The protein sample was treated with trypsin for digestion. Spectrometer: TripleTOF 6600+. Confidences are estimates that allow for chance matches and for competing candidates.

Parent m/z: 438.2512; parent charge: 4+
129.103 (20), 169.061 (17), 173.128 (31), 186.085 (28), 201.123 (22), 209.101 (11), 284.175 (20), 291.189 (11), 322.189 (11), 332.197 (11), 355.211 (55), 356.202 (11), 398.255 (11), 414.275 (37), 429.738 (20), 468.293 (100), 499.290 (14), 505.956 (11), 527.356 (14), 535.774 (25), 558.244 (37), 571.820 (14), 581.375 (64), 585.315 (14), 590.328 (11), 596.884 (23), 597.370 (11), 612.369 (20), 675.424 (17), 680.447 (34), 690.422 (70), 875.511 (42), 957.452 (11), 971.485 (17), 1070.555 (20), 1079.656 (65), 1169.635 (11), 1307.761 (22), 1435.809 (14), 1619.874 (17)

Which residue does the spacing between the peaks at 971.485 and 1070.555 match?
The two peaks differ by 99.070; this matches valine (V), residue mass 99.068.

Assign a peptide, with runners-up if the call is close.
- LSNQDLGDKVVIIAHK - confident

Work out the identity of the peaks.
129.103 (y1-H2O); 173.128 (a2); 201.123 (b2); 284.175 (y2); 291.189 (y5^2+); 322.189 (internal-IAH); 355.211 (y3); 398.255 (y11^3+); 468.293 (y4); 535.774 (b10^2+); 558.244 (b5); 581.375 (y5); 585.315 (b11^2+); 596.884 (y11^2+); 680.447 (y6); 971.485 (b9); 1070.555 (b10); 1079.656 (y10); 1169.635 (b11); 1307.761 (y12); 1435.809 (y13); 1619.874 (y15-NH3)

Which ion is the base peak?
Ion: y4. m/z: 468.293. Corresponds to the last 4 residues (IAHK), charge 1+.